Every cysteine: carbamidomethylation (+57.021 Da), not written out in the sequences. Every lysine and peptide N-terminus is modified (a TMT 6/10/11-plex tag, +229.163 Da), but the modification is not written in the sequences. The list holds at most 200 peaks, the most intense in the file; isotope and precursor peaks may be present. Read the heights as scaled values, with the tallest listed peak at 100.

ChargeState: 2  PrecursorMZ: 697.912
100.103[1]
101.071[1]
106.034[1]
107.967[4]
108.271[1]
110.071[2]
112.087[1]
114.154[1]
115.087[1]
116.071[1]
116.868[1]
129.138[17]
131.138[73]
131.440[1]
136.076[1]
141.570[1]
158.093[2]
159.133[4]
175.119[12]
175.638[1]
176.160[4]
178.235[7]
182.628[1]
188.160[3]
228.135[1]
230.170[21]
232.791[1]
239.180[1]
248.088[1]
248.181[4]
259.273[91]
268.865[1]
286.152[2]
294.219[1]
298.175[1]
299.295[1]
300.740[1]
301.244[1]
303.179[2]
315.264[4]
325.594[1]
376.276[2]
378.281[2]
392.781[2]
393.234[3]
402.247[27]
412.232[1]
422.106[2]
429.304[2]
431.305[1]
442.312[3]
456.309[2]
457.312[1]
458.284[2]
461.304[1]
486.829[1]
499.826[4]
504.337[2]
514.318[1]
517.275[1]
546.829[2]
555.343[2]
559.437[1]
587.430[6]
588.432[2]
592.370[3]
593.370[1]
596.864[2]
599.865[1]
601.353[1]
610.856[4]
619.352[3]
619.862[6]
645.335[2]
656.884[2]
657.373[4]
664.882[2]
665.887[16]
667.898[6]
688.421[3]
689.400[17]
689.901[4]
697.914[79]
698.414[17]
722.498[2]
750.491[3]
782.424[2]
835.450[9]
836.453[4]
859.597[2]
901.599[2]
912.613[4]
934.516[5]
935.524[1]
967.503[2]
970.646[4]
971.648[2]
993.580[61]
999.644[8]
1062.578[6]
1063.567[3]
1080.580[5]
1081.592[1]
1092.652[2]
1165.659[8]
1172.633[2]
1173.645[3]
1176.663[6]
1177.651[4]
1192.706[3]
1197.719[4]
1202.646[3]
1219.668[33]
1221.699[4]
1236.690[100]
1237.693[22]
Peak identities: Imm-Q (101.071) | Imm-R-NH3 (112.087) | reporter (129.138) | reporter (131.138) | Imm-Y (136.076) | y1-NH3 (158.093) | y1 (175.119) | cleaved tag (230.170) | y2-NH3 (286.152) | y2 (303.179) | b1 (393.234) | y3 (402.247) | y4 (517.275) | b5++ (546.829) | int. KQD (601.353) | b6++ (610.856) | y5 (645.335) | prec-NH3++ (689.400) | prec-NH3++ iso1 (689.901) | prec++ (697.914) | prec++ iso1 (698.414) | a2 (722.498) | b2 (750.491) | b4 (993.580) | b5 (1092.652)
Call: YKQDVQR, 0.99
Mods: only the fixed ones | Calculated mass: 1393.8083 Da | Bonds covered: 6 of 6 | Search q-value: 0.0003 | From protein: Surfactin synthase subunit 2 (srfAB, Q04747) | Residues: 107-113 | Protein's organism: Bacillus subtilis | Precursor neutral mass: 1393.809 Da

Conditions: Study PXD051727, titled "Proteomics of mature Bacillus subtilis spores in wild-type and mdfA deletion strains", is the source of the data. The sample was sourced from Bacillus subtilis PY79. The sample: strain: PY79; material: mature spores; extract: high pH reversed-phase peptide fraction; fraction: 4. The peptides come from proteins digested with trypsin. The data come from Orbitrap Fusion.